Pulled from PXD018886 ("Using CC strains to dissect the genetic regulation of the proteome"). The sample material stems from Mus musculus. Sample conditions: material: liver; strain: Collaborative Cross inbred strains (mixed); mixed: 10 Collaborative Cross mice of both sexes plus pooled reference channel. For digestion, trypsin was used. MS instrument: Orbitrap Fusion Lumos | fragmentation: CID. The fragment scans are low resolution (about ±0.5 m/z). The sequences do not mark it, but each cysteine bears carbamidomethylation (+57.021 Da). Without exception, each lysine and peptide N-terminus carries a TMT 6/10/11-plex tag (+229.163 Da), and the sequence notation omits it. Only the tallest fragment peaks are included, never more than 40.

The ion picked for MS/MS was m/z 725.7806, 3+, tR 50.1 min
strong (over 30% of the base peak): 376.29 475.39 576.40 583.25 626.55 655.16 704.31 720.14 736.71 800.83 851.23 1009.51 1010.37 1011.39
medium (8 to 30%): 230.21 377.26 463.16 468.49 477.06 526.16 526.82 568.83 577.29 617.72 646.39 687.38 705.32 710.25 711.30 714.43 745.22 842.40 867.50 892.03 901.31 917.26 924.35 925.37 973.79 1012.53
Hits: {"LGSRPVIVLSGYQTVK": 0.99}
Precursor mass error: +0.3 ppm
Matched intensity: 70%
Bonds covered: 10 of 15
Source protein: Cytochrome P450 2F2 (Cyp2f2, P33267)
Position in protein: 70-85
Stretches of unproven order: G2-I7
Peaks accounted for: b13(2+) (800.83) | y7 (1011.39) | b11(2+) (655.16) | b9(2+) (583.25) | y3 (576.40) | b14(2+) (851.23) | b10(2+) (626.55) | precursor-18(3+) (720.14) | y4 (704.31) | y1 (376.29) | y2 (475.39) | b12(2+) (736.71) | y3 iso1 (577.29) | y15(2+) (917.26) | y4 iso1 (705.32) | y7 iso1 (1012.53) | y6 (924.35) | y4-17 (687.38) | b8(2+) (526.16) | y5 (867.50) | b7(2+) (477.06)